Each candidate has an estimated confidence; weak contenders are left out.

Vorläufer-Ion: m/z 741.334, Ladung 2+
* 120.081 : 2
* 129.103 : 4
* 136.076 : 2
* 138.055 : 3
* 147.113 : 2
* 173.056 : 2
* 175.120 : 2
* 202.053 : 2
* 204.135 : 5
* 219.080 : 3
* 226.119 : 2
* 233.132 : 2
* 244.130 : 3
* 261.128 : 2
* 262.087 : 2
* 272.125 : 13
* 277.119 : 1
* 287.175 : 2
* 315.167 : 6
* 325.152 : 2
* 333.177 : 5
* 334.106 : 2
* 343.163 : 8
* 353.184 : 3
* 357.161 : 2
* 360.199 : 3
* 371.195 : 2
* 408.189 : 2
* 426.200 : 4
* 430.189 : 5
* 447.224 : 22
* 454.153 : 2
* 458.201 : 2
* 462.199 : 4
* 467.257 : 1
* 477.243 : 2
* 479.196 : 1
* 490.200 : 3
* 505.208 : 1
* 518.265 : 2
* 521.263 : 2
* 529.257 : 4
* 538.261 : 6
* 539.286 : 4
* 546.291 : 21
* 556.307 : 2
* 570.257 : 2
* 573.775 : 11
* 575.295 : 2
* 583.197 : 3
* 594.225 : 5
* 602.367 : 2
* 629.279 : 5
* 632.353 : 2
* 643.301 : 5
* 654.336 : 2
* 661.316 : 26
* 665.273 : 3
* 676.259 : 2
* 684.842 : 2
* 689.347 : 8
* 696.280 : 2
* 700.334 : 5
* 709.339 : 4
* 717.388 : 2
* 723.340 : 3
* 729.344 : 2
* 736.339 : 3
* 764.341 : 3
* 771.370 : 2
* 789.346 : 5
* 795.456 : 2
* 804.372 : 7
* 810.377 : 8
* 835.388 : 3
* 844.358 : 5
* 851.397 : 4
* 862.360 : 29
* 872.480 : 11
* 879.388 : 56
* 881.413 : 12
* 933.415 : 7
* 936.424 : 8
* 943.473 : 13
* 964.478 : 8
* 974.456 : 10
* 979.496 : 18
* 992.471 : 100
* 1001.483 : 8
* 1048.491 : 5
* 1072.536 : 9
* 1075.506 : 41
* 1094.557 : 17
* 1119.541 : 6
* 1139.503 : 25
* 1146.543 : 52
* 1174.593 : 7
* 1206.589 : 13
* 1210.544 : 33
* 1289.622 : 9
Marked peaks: y1 (147.113) | y2 (204.135) | y3 (333.177) | y4 (447.224) | y5 (546.291) | y6 (661.316) | y7 (879.388) | y8 (992.471) | y9 (1139.503) | y9(2+) (570.257) | y10 (1210.544) | b2 (173.056) | b3 (272.125) | b4 (343.163) | b5 (490.200) | y1-H2O (129.103) | y3-H2O (315.167) | y6-H2O (643.301) | y7-NH3 (862.360) | y8-H2O (974.456) | y9-CH4SO (1075.506) | y9-CH4SO(2+) (538.261) | y10-CH4SO (1146.543) | b4-H2O (325.152) | b5-CH4SO (426.200) | b6-CH4SO (539.286) | a3 (244.130) | a5 (462.199) | prec-CH4SO(2+) (709.339) | internal-AM[Oxidation] (219.080) | internal-M[Oxidation]L-CO (233.132) | internal-M[Oxidation]L (261.128) | internal-W[Dioxidation]D (334.106) | internal-M[Oxidation]LW[Dioxidation] (479.196) | internal-M[Oxidation]LW[Dioxidation]D (594.225)
Suggested sequence: DGVAM[Oxidation]LW[Dioxidation]DVNEGK
Confidence: 90%
Modifications: oxidation on M5 and dioxidation on W7
Share of listed intensity explained: 63%
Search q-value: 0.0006
Protein: Guanine nucleotide-binding protein (BN1205_037410, A0A0F7VB49)
Species: Toxoplasma gondii
Residues whose order the peaks leave open: D1-G2

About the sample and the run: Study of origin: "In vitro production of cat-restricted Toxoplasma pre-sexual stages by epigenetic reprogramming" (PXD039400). The study's record names Homo sapiens and Toxoplasma gondii RH. Sample conditions: strain: RH AP2XII-1 mAID / AP2XI-2 mAID; material: infected human foreskin fibroblast cells; genotype: AP2XII-1 and AP2XI-2 conditional double knockdown (auxin-inducible degron); treatment: indole-3-acetic acid (AP2 depletion); time: 48 h; medium: DMEM with 10% fetal bovine serum. Digestion was done with trypsin. Spectrometer: Q Exactive HF.